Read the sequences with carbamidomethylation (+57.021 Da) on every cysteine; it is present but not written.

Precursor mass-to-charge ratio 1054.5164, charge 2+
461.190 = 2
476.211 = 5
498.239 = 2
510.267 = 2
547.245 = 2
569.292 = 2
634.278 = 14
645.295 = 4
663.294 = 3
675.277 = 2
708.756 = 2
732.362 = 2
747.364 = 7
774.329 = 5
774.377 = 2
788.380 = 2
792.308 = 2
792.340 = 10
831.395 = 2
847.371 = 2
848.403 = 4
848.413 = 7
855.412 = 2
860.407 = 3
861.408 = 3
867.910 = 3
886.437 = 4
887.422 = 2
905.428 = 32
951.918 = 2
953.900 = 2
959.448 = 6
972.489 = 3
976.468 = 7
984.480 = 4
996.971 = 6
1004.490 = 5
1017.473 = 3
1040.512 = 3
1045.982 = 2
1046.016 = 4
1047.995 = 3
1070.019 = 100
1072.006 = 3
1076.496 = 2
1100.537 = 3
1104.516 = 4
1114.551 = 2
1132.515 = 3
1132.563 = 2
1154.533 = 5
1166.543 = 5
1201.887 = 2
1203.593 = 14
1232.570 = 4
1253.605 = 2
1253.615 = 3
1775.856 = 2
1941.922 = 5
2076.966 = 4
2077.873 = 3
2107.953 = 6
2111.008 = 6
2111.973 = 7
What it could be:
1. MISTTEEIAQVGTISAN[Deamidated]GER - very likely
Modified residues: deamidation on N17 | Theoretical neutral mass: 2107.0103 Da | Precursor mass error: +3.8 ppm | Matched intensity: 36% | Backbone bonds with an ion: 11 of 19 | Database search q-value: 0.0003 | Precursor neutral mass: 2107.018 Da
Ion assignments: b8 at 905.43, y6 at 634.28, b11 at 1203.59, b7 at 792.34, y8 at 848.41, y7 at 747.36, b9 at 976.47, y4 at 476.21, y10 at 1004.49, b7-H2O at 774.33, b6-H2O at 645.30, parent-NH3++ at 1046.02, b10 at 1104.52, b6 at 663.29, b8-H2O at 887.42, int TTEE at 461.19, y8-NH3 at 831.40, y11 at 1132.56, y11-H2O at 1114.55, y5 at 547.25

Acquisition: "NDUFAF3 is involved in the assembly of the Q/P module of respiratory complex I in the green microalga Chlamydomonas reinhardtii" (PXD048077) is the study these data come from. The sample is from Chlamydomonas reinhardtii. Recorded for this sample: material: purified mitochondria; extract: immunoprecipitation eluate. Cleavage enzyme: trypsin. The peptides were measured on Q Exactive.